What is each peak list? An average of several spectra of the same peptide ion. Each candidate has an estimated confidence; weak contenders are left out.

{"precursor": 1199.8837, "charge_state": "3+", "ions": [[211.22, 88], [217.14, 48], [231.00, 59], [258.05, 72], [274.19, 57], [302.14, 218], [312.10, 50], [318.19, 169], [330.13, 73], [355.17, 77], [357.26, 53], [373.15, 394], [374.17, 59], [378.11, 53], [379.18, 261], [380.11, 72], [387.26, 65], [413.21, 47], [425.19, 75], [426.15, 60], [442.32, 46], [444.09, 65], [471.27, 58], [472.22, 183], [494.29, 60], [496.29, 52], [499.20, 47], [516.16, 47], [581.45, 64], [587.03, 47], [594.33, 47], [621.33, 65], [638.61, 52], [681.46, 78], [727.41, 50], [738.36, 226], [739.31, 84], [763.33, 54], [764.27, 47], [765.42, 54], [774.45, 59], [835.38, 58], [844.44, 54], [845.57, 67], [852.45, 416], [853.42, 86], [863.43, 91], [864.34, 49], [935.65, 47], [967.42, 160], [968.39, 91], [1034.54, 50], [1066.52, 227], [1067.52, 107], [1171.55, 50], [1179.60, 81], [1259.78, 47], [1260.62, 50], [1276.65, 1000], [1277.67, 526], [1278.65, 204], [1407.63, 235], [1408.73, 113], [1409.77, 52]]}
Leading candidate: DDAAVYDLGN(+0.98)GTSVISTTDFFMPIVDNPFDFGR
Chance of being right: 0.90
Also possible: none
Mods: deamidation on N10; Theoretical neutral mass: 3596.6293 Da; Share of listed intensity explained: 69%; Protein: Selenide, water dikinase (selD, P16456); Location: 50-82
Interpreted peaks: 379.18 -> y3, 494.29 -> y4, 738.36 -> y6, 852.45 -> y7, 967.42 -> y8, 1066.52 -> y9, 1179.60 -> y10, 1276.65 -> y11, 1407.63 -> y12, 231.00 -> b2, 302.14 -> b3, 373.15 -> b4, 472.22 -> b5, 318.19 -> b6^2+, 863.43 -> b8, 355.17 -> b4-H2O, 274.19 -> a3, 374.17 -> b4 isotope, 380.11 -> y3 isotope, 739.31 -> y6 isotope, 853.42 -> y7 isotope, 864.34 -> b8 isotope, 968.39 -> y8 isotope, 1067.52 -> y9 isotope, 1277.67 -> y11 isotope, 1408.73 -> y12 isotope

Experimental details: Species sampled: Escherichia coli. Fragmented by HCD. Fragment masses are of low resolution, good to about 0.5 m/z.